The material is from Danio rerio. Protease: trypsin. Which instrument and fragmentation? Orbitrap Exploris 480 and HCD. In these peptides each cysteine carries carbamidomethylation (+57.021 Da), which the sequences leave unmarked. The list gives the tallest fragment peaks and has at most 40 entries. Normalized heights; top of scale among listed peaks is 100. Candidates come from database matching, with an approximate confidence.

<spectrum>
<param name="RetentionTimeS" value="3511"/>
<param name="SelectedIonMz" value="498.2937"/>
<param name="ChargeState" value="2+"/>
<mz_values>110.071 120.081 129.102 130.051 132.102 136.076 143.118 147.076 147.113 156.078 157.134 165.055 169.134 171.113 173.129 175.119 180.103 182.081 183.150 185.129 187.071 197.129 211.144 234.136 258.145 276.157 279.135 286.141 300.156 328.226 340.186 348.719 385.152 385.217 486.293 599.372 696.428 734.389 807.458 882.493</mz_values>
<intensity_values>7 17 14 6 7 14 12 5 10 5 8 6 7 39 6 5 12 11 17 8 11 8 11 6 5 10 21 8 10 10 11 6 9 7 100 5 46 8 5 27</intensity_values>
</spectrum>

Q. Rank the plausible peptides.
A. LGEPIPIEK
Match confidence: very strong, 99%

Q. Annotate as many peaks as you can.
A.
- y1, 147.113
- y2, 276.157
- y4, 486.293
- y5, 599.372
- y6, 696.428
- y6^2, 348.719
- y8, 882.493
- b2, 171.113
- b3, 300.156
- y1-H2O, 129.102
- y2-H2O, 258.145
- y7-H2O, 807.458
- a2, 143.118
- int(PI-CO), 183.150
- int(GE), 187.071
- int(PI), 211.144
- int(EPI), 340.186

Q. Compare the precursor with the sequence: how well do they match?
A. Computed m/z 498.2922, giving +3.0 ppm error.

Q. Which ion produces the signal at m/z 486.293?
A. The ion at m/z 486.293 is y4, corresponding to the last 4 residues (PIEK), charge 1+.

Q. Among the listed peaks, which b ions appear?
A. b2 and b3.

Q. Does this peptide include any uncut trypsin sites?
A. There are none.